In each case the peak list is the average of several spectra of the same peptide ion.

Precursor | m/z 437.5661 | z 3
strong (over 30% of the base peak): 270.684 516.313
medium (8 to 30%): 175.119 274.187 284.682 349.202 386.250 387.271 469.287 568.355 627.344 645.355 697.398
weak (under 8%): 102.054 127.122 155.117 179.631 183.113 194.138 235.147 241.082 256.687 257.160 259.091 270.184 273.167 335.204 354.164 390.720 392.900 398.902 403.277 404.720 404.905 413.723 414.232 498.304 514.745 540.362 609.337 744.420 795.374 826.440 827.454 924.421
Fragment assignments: 175.119 = y1 +R, 274.187 = y2 +V, 387.271 = y3 +L, 194.138 = y3^2, 516.313 = y4 +E, 645.355 = y5 +E, 744.420 = y6 +V, 273.167 = b1 +[iTRAQ4plex]-Q, 386.250 = b2 +I, 795.374 = b5 +T[Phospho]VE, 924.421 = b6 +E, 257.160 = y2-NH3, 498.304 = y4-H2O, 627.344 = y5-H2O, 827.454 = y7-H3PO4, 414.232 = y7-H3PO4^2, 469.287 = b3-H3PO4, 568.355 = b4-H3PO4, 697.398 = b5-H3PO4, 826.440 = b6-H3PO4, 404.905 = prec-H3PO4^3, 241.082 = int(EE-H2O), 259.091 = int(EE), 102.054 = Imm-E
Ranking:
  [iTRAQ4plex]-QIT[Phospho]VEELVR: very high
PTMs: an iTRAQ 4-plex tag on the N-terminus and phosphorylation on T3
Calculated monoisotopic mass: 1309.6765 Da
Explained intensity: 59%
Bonds covered: 8 of 8
Protein match: Plectin (Plec, Q9QXS1)

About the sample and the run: Biological source: Mus musculus. The fragments were produced by HCD.